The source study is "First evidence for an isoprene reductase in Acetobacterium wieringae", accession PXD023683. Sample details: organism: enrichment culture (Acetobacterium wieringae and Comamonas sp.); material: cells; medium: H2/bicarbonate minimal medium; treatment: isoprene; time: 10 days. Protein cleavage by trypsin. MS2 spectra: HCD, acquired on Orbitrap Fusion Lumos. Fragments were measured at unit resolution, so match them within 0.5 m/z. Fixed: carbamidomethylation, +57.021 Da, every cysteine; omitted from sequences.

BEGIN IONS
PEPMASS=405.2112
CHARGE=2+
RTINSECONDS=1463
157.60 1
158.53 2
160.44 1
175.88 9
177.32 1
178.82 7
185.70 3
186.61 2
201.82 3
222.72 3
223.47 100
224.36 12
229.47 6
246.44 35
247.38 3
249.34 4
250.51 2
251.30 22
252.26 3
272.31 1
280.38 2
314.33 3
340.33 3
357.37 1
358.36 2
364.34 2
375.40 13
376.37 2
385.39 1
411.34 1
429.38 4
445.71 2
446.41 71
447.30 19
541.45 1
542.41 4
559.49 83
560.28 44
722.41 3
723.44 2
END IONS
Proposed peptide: SYIAEAR (0.99)
Modifications: none
Formula: C35H56N10O12
Monoisotopic mass: 808.4079 Da
Share of listed intensity explained: 54%
Backbone bonds with an ion: 5 of 6
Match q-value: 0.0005
Neutral mass: 808.408 Da
Peak assignments: 246.44 = y2, 251.30 = b2, 358.36 = y3-17, 375.40 = y3, 376.37 = y3 iso1, 429.38 = y4-17, 446.41 = y4, 447.30 = y4 iso1, 542.41 = y5-17, 559.49 = y5, 722.41 = y6, 723.44 = y6 iso1